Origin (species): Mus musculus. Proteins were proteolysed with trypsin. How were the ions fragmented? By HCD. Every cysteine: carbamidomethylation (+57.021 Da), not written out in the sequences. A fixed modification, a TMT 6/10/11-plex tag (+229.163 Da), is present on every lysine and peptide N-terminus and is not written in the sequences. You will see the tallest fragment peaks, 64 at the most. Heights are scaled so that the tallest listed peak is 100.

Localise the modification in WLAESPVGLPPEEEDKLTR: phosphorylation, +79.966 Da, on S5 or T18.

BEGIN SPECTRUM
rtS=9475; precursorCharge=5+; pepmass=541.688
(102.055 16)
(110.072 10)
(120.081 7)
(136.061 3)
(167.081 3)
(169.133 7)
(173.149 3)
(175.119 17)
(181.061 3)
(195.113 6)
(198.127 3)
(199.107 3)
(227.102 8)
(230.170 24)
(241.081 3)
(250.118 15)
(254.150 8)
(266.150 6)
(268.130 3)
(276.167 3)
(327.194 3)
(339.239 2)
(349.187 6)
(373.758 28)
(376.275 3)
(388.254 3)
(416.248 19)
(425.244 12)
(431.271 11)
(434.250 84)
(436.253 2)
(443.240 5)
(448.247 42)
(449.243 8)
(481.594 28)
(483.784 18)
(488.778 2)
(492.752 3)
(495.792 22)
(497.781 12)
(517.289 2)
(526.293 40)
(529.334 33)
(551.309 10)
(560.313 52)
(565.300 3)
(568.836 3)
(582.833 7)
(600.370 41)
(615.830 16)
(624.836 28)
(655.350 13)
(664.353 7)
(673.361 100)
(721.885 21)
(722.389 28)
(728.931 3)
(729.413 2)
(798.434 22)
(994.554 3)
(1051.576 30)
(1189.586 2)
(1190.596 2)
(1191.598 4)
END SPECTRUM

What is seen for y_4 2+ at 373.758, y_7 2+ at 560.313 and y_9 2+ at 673.361 fits S5 and does not fit T18. The site is S5: WLAES(+79.97)PVGLPPEEEDKLTR.

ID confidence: very high
Peak identities:
102.055: imm. E
175.119: y_1
195.113: internal-PP
199.107: internal-PE-CO
227.102: internal-PE
230.170: cleaved tag
254.150: internal-PVG
276.167: y_2
373.758: y_4 2+
388.254: a_1
416.248: b_1
431.271: y_5 2+
449.243: y_9 3+
481.594: y_10 3+
495.792: y_6 2+
529.334: b_2
551.309: y_7-H2O 2+
560.313: y_7 2+
600.370: b_3
615.830: y_8-H2O 2+
624.836: y_8 2+
664.353: y_9-H2O 2+
673.361: y_9 2+
721.885: y_10 2+
722.389: y_10 2+ 13C
729.413: b_4
798.434: b_5-H3PO4
994.554: b_7-H3PO4
1051.576: b_8-H3PO4